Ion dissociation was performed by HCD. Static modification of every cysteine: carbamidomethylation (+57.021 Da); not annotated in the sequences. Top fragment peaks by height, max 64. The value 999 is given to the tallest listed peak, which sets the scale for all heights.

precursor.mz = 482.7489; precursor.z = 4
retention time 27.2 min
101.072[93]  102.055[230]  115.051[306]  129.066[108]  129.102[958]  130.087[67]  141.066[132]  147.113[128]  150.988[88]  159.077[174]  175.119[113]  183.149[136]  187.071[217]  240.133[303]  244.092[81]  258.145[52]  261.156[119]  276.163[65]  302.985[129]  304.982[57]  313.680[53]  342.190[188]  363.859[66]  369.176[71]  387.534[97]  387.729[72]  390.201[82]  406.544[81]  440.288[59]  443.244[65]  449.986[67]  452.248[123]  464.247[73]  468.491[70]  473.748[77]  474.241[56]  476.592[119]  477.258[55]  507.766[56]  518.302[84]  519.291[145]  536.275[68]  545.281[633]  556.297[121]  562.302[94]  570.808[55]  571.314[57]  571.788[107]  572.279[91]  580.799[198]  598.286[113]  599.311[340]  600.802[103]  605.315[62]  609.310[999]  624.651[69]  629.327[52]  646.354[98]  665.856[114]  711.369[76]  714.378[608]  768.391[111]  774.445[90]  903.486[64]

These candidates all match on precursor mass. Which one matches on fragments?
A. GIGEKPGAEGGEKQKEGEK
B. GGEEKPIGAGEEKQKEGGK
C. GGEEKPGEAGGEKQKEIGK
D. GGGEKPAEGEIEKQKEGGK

The answer is GGEEKPIGAGEEKQKEGGK, option B. b and y ion matches: 4 for A, 26 for B, 10 for C and 11 for D.

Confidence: high, 99%
Labelled peaks:
ion	m/z
Imm-Q	101.07
Imm-E	102.06
b2	115.05
GA internal	129.07
y1-H2O	129.10
y1-NH3	130.09
y1	147.11
GE-CO internal	159.08
GE internal	187.07
EK-H2O internal	240.13
b3	244.09
EK internal	258.15
y3	261.16
y10+++	363.86
y11+++	387.53
y7++	387.73
y4	390.20
y12+++	406.54
y8-H2O++	443.24
y8++	452.25
y18++++	468.49
y14+++	476.59
y9-H2O++	507.77
y5	518.30
y15+++	519.29
y10-H2O++	536.28
y10++	545.28
y16+++	562.30
y11-H2O++	571.79
y11-NH3++	572.28
y11++	580.80
b6	598.29
y12-NH3++	600.80
y17+++	605.32
y12++	609.31
y6-NH3	629.33
y6	646.35
y13++	665.86
b7	711.37
y14++	714.38
b8	768.39
y7	774.45
y8	903.49